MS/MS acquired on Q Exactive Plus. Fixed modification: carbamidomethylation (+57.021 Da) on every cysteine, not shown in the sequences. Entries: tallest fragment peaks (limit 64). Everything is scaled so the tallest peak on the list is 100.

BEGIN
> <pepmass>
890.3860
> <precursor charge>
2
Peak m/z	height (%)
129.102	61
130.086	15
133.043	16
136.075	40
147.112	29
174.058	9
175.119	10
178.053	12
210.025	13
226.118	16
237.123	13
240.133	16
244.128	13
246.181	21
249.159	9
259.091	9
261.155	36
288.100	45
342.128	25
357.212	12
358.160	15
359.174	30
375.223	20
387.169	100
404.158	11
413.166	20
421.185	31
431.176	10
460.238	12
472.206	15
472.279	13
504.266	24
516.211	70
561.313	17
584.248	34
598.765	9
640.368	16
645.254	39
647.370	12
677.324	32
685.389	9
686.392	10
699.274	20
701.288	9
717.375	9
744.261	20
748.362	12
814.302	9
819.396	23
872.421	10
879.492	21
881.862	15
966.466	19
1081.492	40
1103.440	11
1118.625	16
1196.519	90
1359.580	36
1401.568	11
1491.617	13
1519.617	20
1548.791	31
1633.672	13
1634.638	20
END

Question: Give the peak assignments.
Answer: y1+ at 147.112; y2+ at 261.155; y3+ at 421.185; y4+ at 584.248; y5+ at 699.274; y6+ at 814.302; y9+ at 1103.440; b5+ at 677.324; b6+ at 748.362; b7+ at 819.396; b8+ at 966.466; b9+ at 1081.492; b10+ at 1196.519; b10++ at 598.765; b11+ at 1359.580; b12+ at 1519.617; y1-H2O+ at 129.102; y1-NH3+ at 130.086; y2-NH3+ at 244.128; y3-NH3+ at 404.158; a2+ at 249.159; a12+ at 1491.617; prec-NH3++ at 881.862; imm. C(cam) at 133.043; imm. Y at 136.075

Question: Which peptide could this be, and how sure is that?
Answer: LYREDAAFDDYCNK
Confidence: near certain

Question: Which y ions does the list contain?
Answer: y1, y2, y3, y4, y5, y6 and y9.

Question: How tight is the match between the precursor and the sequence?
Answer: Against the calculated m/z of 890.3858, the error is +0.3 ppm.

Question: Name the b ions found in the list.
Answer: b5, b6, b7, b8, b9, b10, b11 and b12.